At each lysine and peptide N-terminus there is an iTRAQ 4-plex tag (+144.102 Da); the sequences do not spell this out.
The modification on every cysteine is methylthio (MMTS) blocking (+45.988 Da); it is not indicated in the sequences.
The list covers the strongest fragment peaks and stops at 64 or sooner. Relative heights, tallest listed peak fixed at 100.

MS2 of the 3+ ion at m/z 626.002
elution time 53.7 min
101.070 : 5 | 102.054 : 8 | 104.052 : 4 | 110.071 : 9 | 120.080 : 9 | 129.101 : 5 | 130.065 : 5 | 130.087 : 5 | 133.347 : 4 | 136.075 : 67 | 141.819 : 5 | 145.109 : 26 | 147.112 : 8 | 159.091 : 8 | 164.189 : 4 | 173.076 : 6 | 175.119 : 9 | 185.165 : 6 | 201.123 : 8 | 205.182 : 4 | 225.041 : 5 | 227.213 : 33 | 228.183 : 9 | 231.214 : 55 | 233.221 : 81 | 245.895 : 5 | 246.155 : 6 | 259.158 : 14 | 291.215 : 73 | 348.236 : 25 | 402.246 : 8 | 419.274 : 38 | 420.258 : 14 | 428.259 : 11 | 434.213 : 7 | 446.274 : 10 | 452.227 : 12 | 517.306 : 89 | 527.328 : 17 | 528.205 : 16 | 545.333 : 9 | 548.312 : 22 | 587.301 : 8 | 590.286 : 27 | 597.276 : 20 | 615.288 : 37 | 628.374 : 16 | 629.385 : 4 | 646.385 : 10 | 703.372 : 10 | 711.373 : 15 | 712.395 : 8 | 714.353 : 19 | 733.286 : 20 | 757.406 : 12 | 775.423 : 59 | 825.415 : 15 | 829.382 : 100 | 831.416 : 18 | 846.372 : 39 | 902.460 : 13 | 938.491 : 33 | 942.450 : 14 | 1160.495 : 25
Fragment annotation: 102.054 immonium E | 136.075 immonium Y | 145.109 tag ion | 246.155 b1 | 291.215 y1 | 348.236 y2 | 402.246 y3-17 | 419.274 y3 | 428.259 b3-18 | 446.274 b3 | 527.328 b4-18 | 545.333 b4 | 548.312 y4 | 628.374 b5-18 | 646.385 b5 | 711.373 y5 | 757.406 b6-18 | 775.423 b6 | 825.415 y6 | 938.491 b7
Best hit: TISVTEYLNYEAGK
How sure: very high
Other candidates: nothing close
Elemental formula: C79[13C]6H134N18[15N]2O27
Theoretical neutral mass: 1874.9869 Da
Bonds covered: 12 of 13
Precursor neutral mass: 1874.984 Da

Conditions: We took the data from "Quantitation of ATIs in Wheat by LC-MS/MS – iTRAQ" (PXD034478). Species in the dataset: Triticum aestivum and Triticum turgidum subsp. durum. Flour extracted with 50% 1-propanol/Tris/DTT (total extractable protein), acetone precipitation, trypsin digestion, iTRAQ 4-plex labelling, high-pH RP fractionation into 12 fractions, nanoLC on PepMap C18 with Q Exactive HF DDA. The sample: material: wholemeal flour (grain); extract: total extractable protein (50% 1-propanol, Tris-HCl, DTT), tryptic peptides; itraq mix: control cultivar (114, 116) and ATI-silenced line (115, 117). Protein digestion was performed with trypsin. Spectrometer: Q Exactive HF.